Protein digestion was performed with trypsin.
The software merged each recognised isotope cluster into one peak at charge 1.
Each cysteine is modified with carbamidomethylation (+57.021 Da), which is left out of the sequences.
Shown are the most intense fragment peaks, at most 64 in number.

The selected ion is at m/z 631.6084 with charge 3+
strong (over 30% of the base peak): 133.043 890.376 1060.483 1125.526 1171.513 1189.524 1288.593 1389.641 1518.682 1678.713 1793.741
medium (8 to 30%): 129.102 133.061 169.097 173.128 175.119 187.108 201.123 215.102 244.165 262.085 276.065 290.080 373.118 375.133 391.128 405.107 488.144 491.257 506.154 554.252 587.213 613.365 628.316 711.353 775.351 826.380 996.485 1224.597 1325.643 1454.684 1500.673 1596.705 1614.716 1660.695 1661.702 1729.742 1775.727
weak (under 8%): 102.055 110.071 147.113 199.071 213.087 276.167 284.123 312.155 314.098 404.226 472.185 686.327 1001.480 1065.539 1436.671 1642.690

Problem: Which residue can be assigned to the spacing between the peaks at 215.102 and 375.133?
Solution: A difference of 160.031 is observed; it matches cysteine (C) with carbamidomethylation, residue mass 160.031.

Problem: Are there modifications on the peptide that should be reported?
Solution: Yes, this peptide carries oxidation on M11.

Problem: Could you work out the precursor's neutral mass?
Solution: With 1.00728 as the proton mass, (m/z − 1.00728) × 3 = 1891.803 Da.

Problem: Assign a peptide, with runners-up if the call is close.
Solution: {"VDCETVEGLDM(+15.99)HSQTR": "99%"}

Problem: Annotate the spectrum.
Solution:
175.119 → y1
276.167 → y2
404.226 → y3
491.257 → y4
628.316 → y5
775.351 → y6
890.376 → y7
1060.483 → y9
1189.524 → y10
1288.593 → y11
1389.641 → y12
1518.682 → y13
1678.713 → y14
1793.741 → y15
215.102 → b2
375.133 → b3
711.353 → y6-CH4SO
826.380 → y7-CH4SO
996.485 → y9-CH4SO
1125.526 → y10-CH4SO
1171.513 → y10-H2O
1224.597 → y11-CH4SO
1325.643 → y12-CH4SO
1454.684 → y13-CH4SO
1500.673 → y13-H2O
1614.716 → y14-CH4SO
1660.695 → y14-H2O
1661.702 → y14-NH3
1729.742 → y15-CH4SO
1775.727 → y15-H2O
587.213 → b5-H2O
187.108 → a2
173.128 → int TV-CO
201.123 → int TV
262.085 → int CE-CO
276.065 → int DC
290.080 → int CE
373.118 → int CET-H2O
391.128 → int CET
405.107 → int DCE
506.154 → int DCET
102.055 → Imm-E
110.071 → Imm-H
133.043 → Imm-C(cam)

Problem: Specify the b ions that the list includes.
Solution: b2 and b3.

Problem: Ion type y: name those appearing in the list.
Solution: y1, y2, y3, y4, y5, y6, y7, y9, y10, y11, y12, y13, y14 and y15.